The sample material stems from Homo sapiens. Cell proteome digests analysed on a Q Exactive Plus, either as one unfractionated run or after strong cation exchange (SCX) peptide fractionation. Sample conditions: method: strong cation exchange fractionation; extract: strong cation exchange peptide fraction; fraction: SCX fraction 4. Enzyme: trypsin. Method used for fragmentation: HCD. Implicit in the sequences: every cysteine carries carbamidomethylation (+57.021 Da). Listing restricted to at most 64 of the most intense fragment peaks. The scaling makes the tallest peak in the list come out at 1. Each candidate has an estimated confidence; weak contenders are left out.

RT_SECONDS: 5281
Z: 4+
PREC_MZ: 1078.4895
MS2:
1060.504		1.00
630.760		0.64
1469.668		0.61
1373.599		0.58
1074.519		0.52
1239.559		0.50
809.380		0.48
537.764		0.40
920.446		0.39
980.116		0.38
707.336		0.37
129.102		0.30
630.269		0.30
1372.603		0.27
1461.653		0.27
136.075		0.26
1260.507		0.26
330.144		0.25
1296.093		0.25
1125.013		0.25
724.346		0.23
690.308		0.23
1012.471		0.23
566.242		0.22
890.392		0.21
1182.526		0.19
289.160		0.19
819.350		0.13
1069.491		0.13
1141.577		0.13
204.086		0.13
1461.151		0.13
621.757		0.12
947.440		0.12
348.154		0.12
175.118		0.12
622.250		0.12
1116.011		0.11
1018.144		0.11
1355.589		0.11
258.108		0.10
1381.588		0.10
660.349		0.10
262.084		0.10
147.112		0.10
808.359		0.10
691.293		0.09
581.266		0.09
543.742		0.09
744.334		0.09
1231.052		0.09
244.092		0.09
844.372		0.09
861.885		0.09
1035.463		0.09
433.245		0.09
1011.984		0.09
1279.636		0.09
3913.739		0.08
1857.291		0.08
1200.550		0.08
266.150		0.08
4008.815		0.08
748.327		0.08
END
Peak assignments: 175.118 [y1 +R], 660.349 [y6], 1141.577 [y10], 1011.984 [y18++], 1060.504 [y19++ +P], 707.336 [y19+++], 1125.013 [y20++ +E], 1182.526 [y21++ +D], 1239.559 [y22++ +N], 1296.093 [y23++ +L], 1469.668 [y26++ +PSY], 980.116 [y26+++], 566.242 [b9++], 1260.507 [b10 +E], 630.760 [b10++], 1373.599 [b11 +I], 861.885 [y15-NH3++], 1116.011 [y20-H2O++], 1231.052 [y22-NH3++], 1461.151 [y26-NH3++], 621.757 [b10-H2O++], 622.250 [b10-NH3++], 1355.589 [b11-H2O], 258.108 [internal QE], 330.144 [internal PSY-H2O], 348.154 [internal PSY], 690.308 [internal PSYLND], 136.075 [imm Y], 1461.653 [y26-NH3++ isotope]
Call: (+43.01)-MNQTDKNQQEIPSYLNDEPPEGSMKDHPQQQPGMLSR
Certainty: 90%
Monoisotopic mass: 4309.9427 Da; From protein: Transmembrane protein 263 (TMEM263, Q8WUH6); Residues the ladder does not order: M1-Q9, P12-Y14, P20-H27, P28-Q31, P32-S36